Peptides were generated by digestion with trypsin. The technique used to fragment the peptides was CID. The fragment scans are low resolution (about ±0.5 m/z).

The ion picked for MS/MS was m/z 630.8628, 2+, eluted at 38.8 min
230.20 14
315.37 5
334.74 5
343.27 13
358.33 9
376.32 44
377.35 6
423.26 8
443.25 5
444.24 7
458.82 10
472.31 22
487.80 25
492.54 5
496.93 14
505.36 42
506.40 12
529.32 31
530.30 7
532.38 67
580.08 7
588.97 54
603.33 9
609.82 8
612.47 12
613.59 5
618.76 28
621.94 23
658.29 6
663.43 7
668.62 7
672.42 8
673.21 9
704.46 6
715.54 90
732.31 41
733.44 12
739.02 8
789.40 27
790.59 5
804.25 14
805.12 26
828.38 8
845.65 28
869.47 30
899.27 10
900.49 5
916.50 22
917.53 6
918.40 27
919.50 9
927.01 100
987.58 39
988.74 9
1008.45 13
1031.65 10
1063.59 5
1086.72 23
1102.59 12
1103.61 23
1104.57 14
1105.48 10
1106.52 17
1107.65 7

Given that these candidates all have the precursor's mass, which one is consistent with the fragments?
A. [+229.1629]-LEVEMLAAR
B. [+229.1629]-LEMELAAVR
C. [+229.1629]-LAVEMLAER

B
The b and y ion matches total 5 for A, 12 for B and 4 for C.

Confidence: near certain
Interpreted peaks: {"315.37": "a1+", "343.27": "b1+", "444.24": "a2+", "472.31": "b2+", "529.32": "y5+", "530.30": "y5+ iso1", "603.33": "b3+", "621.94": "precursor-H2O++", "658.29": "y6+", "704.46": "a4+", "732.31": "b4+", "733.44": "b4+ iso1", "789.40": "y7+", "790.59": "y7+ iso1", "916.50": "b6+", "917.53": "b6+ iso1", "918.40": "y8+", "919.50": "y8+ iso1", "987.58": "b7+", "988.74": "b7+ iso1", "1086.72": "b8+"}